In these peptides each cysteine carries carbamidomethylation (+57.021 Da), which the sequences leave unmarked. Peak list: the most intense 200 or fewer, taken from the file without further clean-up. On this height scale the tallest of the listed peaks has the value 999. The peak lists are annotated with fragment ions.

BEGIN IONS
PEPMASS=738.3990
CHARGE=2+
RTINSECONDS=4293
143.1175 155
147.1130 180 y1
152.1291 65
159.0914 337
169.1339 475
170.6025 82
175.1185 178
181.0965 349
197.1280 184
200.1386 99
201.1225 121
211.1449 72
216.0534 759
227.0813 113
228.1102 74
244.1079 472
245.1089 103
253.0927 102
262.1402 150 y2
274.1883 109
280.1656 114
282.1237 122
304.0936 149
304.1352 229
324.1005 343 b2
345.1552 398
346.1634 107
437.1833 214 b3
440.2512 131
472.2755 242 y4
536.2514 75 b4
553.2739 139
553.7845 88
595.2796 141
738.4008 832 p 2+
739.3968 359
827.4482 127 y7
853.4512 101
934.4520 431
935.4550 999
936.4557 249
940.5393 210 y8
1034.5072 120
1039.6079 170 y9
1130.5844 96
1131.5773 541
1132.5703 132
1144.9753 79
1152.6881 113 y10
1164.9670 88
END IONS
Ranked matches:
  YCLVILNQPLDK (prob. 99%)
Formula: C67H110N16O19S | Precursor error: -1.3 ppm | Intensity explained: 23% | Cleavages seen: 7 of 11 | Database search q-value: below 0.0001 | Protein: Thiamine pyrophosphokinase 1 (TPK1, Q5E9T4) | Position in protein: 19-30 | Species: Bos taurus | Stretches of unproven order: Y1-C2, L6-Q8, P9-L10

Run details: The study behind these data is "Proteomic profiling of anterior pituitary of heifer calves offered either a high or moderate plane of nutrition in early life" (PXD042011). Sample from Bos taurus. The sample: material: anterior pituitary; time: 21 weeks of age. Protein cleavage by trypsin. Spectra were acquired by HCD fragmentation; the instrument was Q Exactive HF.